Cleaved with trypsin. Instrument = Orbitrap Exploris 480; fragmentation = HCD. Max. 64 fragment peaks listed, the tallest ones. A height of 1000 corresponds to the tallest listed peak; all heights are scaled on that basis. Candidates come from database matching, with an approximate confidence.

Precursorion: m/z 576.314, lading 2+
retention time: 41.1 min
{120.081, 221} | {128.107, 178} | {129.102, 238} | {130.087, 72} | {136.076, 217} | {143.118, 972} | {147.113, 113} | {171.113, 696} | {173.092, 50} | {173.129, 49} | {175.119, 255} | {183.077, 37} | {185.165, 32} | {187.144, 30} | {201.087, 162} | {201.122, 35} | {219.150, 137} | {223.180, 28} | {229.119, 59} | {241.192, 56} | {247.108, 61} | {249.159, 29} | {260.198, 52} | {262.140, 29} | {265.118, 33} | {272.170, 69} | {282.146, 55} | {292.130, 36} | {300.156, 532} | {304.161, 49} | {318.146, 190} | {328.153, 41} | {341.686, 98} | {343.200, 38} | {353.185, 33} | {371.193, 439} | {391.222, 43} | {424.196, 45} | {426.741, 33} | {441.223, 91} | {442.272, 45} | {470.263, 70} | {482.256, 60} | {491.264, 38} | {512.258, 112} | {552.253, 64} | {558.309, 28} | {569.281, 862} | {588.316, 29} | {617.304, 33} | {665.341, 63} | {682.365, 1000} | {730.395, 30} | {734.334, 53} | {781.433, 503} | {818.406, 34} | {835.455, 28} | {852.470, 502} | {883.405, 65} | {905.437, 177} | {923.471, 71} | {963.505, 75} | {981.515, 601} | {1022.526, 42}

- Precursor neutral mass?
  1150.613 Da = 2 × (m/z − 1.00728).

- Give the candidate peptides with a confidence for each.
  AVEAVLGAHER
Confidence: high

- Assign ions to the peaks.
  [(175.119, "y1"), (304.161, "y2"), (441.223, "y3"), (512.258, "y4"), (569.281, "y5"), (682.365, "y6"), (341.686, "y6++"), (781.433, "y7"), (391.222, "y7++"), (852.470, "y8"), (426.741, "y8++"), (981.515, "y9"), (491.264, "y9++"), (171.113, "b2"), (300.156, "b3"), (371.193, "b4"), (470.263, "b5"), (424.196, "y3-NH3"), (552.253, "y5-NH3"), (665.341, "y6-NH3"), (963.505, "y9-H2O"), (482.256, "y9-H2O++"), (282.146, "b3-H2O"), (353.185, "b4-H2O"), (143.118, "a2"), (343.200, "a4"), (173.092, "internal EA-CO"), (183.077, "internal EA-H2O"), (201.087, "internal EA"), (201.122, "internal VE-CO"), (229.119, "internal VE")]

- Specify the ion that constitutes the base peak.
  Peak at m/z 682.365, assigned y6: the last 6 residues (LGAHER), charge 1+.

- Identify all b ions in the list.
  b2, b3, b4 and b5.